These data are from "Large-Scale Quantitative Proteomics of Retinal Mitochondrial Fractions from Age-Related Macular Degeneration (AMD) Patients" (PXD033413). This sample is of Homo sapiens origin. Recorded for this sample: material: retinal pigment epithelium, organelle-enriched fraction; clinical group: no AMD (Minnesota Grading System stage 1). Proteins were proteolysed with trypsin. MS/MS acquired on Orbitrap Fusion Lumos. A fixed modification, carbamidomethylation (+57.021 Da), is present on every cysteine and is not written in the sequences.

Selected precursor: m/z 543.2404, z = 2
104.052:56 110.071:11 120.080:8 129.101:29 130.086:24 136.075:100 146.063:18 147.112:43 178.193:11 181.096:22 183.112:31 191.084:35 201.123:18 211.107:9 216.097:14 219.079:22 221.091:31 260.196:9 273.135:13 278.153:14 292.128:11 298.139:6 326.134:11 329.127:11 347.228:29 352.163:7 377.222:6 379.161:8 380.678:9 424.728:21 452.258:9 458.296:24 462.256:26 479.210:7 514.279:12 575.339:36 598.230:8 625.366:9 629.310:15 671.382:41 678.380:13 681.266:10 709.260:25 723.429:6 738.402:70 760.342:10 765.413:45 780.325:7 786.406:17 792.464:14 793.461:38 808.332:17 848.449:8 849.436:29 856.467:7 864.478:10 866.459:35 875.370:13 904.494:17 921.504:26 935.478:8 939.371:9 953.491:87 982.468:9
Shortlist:
1. (-17.03)-QVDMDHVMK | 99%
Mods: cyclisation to pyroglutamate on the N-terminus
Calculated mass: 1084.4682 Da
Error: -1.8 ppm
Matched intensity: 28%
Bond coverage: 7 of 8
Organism: Homo sapiens
Neutral mass: 1084.466 Da
Order taken from the database: Q1-V2
Peak annotations: y1 at 147.112, y2 at 278.153, y3 at 377.222, y4 at 514.279, y5 at 629.310, y6 at 760.342, y6++ at 380.678, y7 at 875.370, b2 at 211.107, b3 at 326.134, b6 at 709.260, b7 at 808.332, b8 at 939.371, y1-H2O at 129.101, y1-NH3 at 130.086, y8-NH3++ at 479.210, a2 at 183.112, a3 at 298.139, a6 at 681.266, DHV internal at 352.163, immonium M at 104.052, immonium H at 110.071
Looks chimeric with: MSQYLDSLK [z=2] - b2 at 219.079, y2 at 260.196, y3 at 347.228, y4 at 462.256, y5 at 575.339, y6 at 738.402, y7 at 866.459, y8 at 953.491